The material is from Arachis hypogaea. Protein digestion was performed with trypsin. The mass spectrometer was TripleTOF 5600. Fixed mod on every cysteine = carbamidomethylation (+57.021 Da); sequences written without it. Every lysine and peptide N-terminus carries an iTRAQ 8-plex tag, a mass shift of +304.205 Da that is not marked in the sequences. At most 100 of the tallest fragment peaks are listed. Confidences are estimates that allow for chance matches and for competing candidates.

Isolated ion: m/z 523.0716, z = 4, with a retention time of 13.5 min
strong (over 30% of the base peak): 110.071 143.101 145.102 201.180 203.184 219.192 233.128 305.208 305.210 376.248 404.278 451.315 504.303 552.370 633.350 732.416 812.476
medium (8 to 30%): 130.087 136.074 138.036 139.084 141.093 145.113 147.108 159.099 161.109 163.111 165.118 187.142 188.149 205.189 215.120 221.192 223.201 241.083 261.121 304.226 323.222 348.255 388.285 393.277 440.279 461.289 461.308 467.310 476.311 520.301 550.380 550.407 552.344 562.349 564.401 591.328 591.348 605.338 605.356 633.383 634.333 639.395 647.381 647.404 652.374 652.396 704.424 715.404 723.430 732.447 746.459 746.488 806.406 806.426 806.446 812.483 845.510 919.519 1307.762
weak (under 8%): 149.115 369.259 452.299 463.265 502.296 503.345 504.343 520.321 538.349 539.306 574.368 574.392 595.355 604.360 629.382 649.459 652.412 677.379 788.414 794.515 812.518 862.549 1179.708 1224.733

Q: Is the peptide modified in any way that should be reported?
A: No, none.

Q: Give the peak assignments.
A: 136.074 -> immonium Y; 305.210 -> whole tag; 348.255 -> a1; 376.248 -> b1; 451.315 -> y1; 476.311 -> a2; 504.303 -> b2; 552.370 -> y2; 605.356 -> a3; 633.350 -> b3; 639.395 -> b6²⁺; 704.424 -> a4; 715.404 -> b4-NH3; 732.416 -> b4; 812.483 -> y4; 845.510 -> b5

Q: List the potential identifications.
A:
1) AQEVLKPYTK: high

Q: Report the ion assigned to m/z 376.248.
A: m/z 376.248 is due to b1, that is, the first residue (A), charge 1+.

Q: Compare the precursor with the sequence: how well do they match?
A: Computed m/z 523.0751, giving -6.6 ppm error.

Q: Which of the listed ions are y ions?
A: y1, y2 and y4.

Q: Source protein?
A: Uncharacterized protein (Ahy_A10g048048, A0A445B455), residues 354 to 363; the same sequence is also encoded elsewhere (other genes: 1).